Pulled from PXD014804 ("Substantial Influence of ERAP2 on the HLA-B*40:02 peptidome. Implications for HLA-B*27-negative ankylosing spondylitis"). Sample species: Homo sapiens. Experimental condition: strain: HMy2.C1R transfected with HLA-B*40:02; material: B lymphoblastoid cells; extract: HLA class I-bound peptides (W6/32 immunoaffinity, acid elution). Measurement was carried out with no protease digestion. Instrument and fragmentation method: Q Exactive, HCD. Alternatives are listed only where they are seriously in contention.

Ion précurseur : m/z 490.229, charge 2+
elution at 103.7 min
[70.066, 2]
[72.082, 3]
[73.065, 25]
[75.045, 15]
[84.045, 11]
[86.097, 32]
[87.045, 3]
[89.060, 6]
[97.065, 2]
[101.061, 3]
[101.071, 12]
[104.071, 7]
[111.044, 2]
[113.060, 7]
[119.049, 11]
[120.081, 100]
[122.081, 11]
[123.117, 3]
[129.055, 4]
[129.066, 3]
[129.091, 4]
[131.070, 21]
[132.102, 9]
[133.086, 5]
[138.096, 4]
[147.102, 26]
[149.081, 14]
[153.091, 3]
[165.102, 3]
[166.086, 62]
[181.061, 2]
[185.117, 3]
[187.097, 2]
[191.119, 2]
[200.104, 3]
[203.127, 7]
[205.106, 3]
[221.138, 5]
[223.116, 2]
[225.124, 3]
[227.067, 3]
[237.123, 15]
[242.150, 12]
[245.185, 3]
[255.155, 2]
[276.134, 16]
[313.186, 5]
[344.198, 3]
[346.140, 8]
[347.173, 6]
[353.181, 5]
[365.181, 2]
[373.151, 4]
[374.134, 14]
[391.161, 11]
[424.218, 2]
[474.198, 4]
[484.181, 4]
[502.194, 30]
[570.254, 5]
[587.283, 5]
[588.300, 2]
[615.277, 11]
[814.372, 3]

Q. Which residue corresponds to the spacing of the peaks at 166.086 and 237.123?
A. The gap is 71.037, which matches alanine (A), residue mass 71.037.

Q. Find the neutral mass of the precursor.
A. Taking the proton mass 1.00728 off the m/z and then multiplying by 2 gives 978.443 Da.

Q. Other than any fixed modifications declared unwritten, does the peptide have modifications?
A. The answer is yes: cyclisation to pyroglutamate on the N-terminus.

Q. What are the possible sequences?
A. [-17.0265]-QDFQIQAF
Estimated probability: 99%

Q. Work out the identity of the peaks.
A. 84.045 [a1], 86.097 [Imm-L/I], 101.071 [Imm-Q], 120.081 [Imm-F], 166.086 [y1], 200.104 [internal QA], 227.067 [b2], 237.123 [y2], 242.150 [internal QI], 276.134 [internal FQ], 313.186 [internal IQA], 346.140 [a3], 347.173 [y3-H2O], 365.181 [y3], 374.134 [b3], 391.161 [internal DFQ], 474.198 [a4], 484.181 [b4-H2O], 502.194 [b4], 587.283 [a5], 615.277 [b5], 814.372 [b7]

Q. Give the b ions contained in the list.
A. b2, b3, b4, b5 and b7.